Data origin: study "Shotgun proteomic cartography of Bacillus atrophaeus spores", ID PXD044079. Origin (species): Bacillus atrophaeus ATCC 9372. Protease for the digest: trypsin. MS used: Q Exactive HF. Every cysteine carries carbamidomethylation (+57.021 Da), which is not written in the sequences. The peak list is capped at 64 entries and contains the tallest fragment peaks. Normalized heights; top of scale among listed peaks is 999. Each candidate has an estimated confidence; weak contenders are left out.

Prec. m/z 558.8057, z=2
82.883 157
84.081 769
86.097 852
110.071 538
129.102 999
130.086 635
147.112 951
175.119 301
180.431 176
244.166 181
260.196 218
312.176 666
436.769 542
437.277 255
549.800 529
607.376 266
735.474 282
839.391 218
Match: EDHKFSLLK [confident]
Modifications: none; Molecular formula: C51H81N13O15; Calculated mass: 1115.5975 Da; Matched intensity: 77%; Protein: ATP-dependent RNA helicase DbpA (dbpA, A0ABN3ZFV8); Residues: 226-234; Organism: Bacillus atrophaeus; Precursor neutral mass: 1115.597 Da
Assignments: y1 at 147.112, y2 at 260.196, y5 at 607.376, y6 at 735.474, y7(2+) at 436.769, y1-18 at 129.102, y1-17 at 130.086, parent-18(2+) at 549.800, immonium K-17 at 84.081, immonium L/I at 86.097, immonium H at 110.071